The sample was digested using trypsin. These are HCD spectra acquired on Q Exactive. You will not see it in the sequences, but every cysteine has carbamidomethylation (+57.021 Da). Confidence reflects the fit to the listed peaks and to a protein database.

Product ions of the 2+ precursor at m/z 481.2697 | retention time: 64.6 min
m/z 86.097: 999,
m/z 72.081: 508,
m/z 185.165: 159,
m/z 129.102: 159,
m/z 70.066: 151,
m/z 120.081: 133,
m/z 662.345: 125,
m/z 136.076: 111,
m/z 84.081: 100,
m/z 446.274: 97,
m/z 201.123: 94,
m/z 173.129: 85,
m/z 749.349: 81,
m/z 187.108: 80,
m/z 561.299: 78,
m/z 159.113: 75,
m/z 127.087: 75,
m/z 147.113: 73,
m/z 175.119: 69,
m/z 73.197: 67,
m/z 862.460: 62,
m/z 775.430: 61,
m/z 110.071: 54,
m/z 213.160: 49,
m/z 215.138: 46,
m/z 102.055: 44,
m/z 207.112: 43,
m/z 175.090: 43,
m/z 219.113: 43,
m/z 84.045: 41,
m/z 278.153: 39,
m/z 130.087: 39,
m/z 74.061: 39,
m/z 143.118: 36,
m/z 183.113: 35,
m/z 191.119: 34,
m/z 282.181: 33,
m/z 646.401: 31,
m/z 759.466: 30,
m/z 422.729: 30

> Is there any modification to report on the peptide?
No, there is none to report.

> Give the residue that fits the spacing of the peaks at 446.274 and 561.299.
Subtraction gives 115.025, which matches the residue mass of aspartate (D) (115.027).

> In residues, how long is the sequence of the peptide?
9 residues long.

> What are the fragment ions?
[(175.119, "y1"), (446.274, "y4"), (561.299, "y5"), (662.345, "y6"), (775.430, "y7"), (862.460, "y8"), (187.108, "b2"), (422.729, "y8-H2O 2+"), (282.181, "b3-H2O"), (159.113, "a2"), (173.129, "internal SL-CO"), (183.113, "internal SL-H2O"), (201.123, "internal SL"), (215.138, "internal LT"), (72.081, "imm V"), (74.061, "imm T"), (86.097, "imm L/I")]

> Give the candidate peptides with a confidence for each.
VSLTDASLR [0.99]

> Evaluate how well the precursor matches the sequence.
The computed m/z is 481.2693; the error is therefore +0.9 ppm.

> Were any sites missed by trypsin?
Count: 0.